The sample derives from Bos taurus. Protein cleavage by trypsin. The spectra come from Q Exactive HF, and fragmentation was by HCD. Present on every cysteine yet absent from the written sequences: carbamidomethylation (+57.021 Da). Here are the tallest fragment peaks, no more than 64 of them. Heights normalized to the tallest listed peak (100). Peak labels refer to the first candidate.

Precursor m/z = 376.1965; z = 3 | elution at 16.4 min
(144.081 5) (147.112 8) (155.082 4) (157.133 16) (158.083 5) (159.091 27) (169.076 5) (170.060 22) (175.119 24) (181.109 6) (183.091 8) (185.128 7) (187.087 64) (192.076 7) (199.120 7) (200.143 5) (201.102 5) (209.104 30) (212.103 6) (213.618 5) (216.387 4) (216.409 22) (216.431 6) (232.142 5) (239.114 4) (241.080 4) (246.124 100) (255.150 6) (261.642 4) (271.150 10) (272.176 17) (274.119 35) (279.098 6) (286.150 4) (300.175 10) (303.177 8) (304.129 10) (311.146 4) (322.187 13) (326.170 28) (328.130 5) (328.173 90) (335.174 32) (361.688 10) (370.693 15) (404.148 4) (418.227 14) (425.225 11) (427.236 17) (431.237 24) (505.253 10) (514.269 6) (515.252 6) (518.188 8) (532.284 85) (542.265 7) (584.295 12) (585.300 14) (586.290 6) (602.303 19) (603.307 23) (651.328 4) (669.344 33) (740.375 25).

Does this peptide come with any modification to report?
No modifications to list.

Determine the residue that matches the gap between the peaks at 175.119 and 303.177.
The residue matching the gap of 128.058 is glutamine (Q), residue mass 128.059.

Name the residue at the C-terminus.
R (arginine).

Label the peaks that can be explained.
y1 (175.119), y2 (303.177), y3 (431.237), y4 (532.284), y5 (669.344), y5++ (335.174), y6 (740.375), y6++ (370.693), y7++ (427.236), b2 (274.119), y2-NH3 (286.150), y4-H2O (514.269), y4-NH3 (515.252), y5-H2O (651.328), y5-H2O++ (326.170), y6-H2O++ (361.688), y7-H2O++ (418.227), a2 (246.124), int IA-CO (157.133), int AH-CO (181.109), int IA (185.128), int AH (209.104), int HT (239.114), int IAH (322.187), immonium W (159.091)

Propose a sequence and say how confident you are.
SWIAHTQQR
Estimated confidence: 99%
Other contenders: nothing close
Probable co-eluting peptide: NRGPPPSWGR, 3+, precursor 375.20. Ions: y2 (232.142), b2 (271.150), b3 (328.173), b4 (425.225), y4 (505.253), y5 (602.303)